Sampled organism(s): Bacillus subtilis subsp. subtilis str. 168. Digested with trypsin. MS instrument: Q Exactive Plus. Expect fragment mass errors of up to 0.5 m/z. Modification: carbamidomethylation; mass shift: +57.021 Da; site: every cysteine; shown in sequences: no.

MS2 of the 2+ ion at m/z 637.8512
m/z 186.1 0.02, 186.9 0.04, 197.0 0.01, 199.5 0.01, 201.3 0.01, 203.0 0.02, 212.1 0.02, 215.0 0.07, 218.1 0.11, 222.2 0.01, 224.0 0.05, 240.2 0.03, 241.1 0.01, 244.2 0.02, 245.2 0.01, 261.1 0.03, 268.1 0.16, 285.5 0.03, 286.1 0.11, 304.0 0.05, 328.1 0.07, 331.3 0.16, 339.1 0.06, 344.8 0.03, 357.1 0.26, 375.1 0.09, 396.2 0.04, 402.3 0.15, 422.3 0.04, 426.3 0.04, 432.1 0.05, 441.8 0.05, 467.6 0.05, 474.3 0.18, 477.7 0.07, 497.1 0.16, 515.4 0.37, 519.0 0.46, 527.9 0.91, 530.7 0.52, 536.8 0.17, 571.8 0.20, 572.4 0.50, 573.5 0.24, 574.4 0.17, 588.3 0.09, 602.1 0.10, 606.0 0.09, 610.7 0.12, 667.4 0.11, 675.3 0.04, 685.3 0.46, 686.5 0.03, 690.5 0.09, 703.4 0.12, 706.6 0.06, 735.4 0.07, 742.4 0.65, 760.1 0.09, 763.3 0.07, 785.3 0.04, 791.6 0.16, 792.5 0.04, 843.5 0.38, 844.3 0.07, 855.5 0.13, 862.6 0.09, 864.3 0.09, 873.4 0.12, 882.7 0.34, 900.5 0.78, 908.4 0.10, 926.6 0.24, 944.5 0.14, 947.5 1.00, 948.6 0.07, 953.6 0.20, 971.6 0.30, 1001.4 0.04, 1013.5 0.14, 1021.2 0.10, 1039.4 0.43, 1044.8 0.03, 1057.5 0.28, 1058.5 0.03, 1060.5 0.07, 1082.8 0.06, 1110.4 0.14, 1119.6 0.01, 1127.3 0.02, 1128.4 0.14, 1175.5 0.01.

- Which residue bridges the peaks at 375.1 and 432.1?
  Taking the difference yields 57.0, in agreement with glycine (G), residue mass 57.0.

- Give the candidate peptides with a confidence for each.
  DSTAGTGLGLAIAK
Probability correct: 99%
Next best: none

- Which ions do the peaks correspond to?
    203.0 b2
  218.1 y2
  286.1 b3-H2O
  304.0 b3
  331.3 y3
  357.1 b4-H2O
  375.1 b4
  402.3 y4
  422.3 y9^2+
  432.1 b5
  441.8 y10-H2O^2+
  515.4 y5
  527.9 y12-H2O^2+
  536.8 y12^2+
  572.4 y6
  573.5 y6 isotope
  667.4 y7-H2O
  675.3 a8
  685.3 y7 or b8-H2O
  703.4 b8
  742.4 y8
  843.5 y9
  855.5 b10-H2O
  873.4 b10
  900.5 y10
  944.5 b11
  953.6 y11-H2O
  971.6 y11
  1039.4 b12-H2O
  1057.5 b12
  1058.5 b12 isotope

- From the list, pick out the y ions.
  y2, y3, y4, y5, y6, y8, y9, y10, y11 and y12.

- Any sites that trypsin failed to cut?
  Zero.